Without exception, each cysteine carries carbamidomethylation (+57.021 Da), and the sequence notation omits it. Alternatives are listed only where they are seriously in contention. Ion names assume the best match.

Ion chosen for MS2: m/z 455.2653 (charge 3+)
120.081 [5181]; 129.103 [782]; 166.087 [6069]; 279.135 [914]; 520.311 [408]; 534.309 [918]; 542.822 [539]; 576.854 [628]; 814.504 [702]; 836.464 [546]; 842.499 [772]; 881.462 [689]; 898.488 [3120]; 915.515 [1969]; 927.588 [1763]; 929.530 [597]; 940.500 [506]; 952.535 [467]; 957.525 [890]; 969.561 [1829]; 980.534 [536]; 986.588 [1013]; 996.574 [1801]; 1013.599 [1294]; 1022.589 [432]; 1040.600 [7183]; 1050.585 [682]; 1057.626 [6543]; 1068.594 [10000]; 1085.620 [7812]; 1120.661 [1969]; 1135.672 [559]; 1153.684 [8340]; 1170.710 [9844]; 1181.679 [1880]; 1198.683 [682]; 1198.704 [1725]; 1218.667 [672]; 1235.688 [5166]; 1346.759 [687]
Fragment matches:
1068.594	b10-NH3
1170.710	a11
1085.620	b10
1057.626	a10
166.087	y1
120.081	immonium F
1235.688	y11
898.488	b8-NH3
915.515	b8
1120.661	y10
1181.679	b11-NH3
996.574	b9-H2O
1198.704	b11
534.309	b10-H2O++
1218.667	y11-NH3
836.464	y8
Suggested sequence: KDRKGSSRVAIF (confident, 99%)
Modifications: none
Precursor error: +0.7 ppm
Explained intensity: 66%
Cleavages seen: 6 of 11
From protein: Histone H1.5 (hil-5, O01833)
Taxon: Caenorhabditis elegans
Observed mass: 1362.774 Da
Stretches of unproven order: R3-K4, G5-R8, V9-A10

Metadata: The sample material stems from Caenorhabditis elegans. Sample details: strain: syp-4::ha(ie29); gfp::cosa-1(meIs8); genotype: HA-tagged SYP-4, GFP-tagged COSA-1; material: meiotic nuclei from germline; time: young adult (48 hours after L1); medium: peptone-enriched nematode growth medium with E. coli OP50; treatment: bait: anti-HA antibody (SYP-4::HA); extract: anti-HA immunoprecipitation, in-gel digestion. Peptides were generated by digestion with chymotrypsin.